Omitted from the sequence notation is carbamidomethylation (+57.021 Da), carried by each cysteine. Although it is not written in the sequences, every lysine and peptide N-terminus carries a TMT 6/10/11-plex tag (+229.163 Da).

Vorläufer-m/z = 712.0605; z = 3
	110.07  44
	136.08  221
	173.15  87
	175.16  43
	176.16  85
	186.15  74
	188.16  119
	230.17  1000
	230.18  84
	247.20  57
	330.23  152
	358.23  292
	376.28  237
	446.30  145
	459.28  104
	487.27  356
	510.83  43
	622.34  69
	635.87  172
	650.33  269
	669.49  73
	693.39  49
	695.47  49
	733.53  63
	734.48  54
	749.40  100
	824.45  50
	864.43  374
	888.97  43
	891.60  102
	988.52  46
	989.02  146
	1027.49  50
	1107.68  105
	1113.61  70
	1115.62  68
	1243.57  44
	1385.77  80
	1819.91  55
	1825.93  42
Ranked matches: {"QEYVDYSESAKK": "99%"}
Modified residues: only the fixed ones
Bond coverage: 10 of 11
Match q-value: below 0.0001
Protein: H/ACA ribonucleoprotein complex subunit DKC1 (DKC1, O60832)
Residues: 414-425
Organism: Homo sapiens
Precursor neutral mass: 2133.160 Da
Residues the ladder does not order: S9-A10
Peak identities: 230.17 (whole tag) | 864.43 (b5) | 487.27 (b2) | 358.23 (b1) | 650.33 (b3) | 376.28 (y1) | 136.08 (imm Y) | 635.87 (y7^2) | 330.23 (a1) | 446.30 (y4^2) | 1107.68 (y6) | 459.28 (a2) | 891.60 (y4) | 749.40 (b4) | 1385.77 (y8) | 622.34 (a3) | 733.53 (y2) | 1027.49 (b6) | 824.45 (y10^2) | 693.39 (y8^2) | 1243.57 (b8) | 888.97 (y11^2) | 510.83 (y5^2)

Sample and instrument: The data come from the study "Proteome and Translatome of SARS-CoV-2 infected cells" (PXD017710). Taxonomy: Homo sapiens. The sample: run type: fraction series; material: cells; fraction: 3. Enzyme: trypsin. Setup: Q Exactive HF, HCD.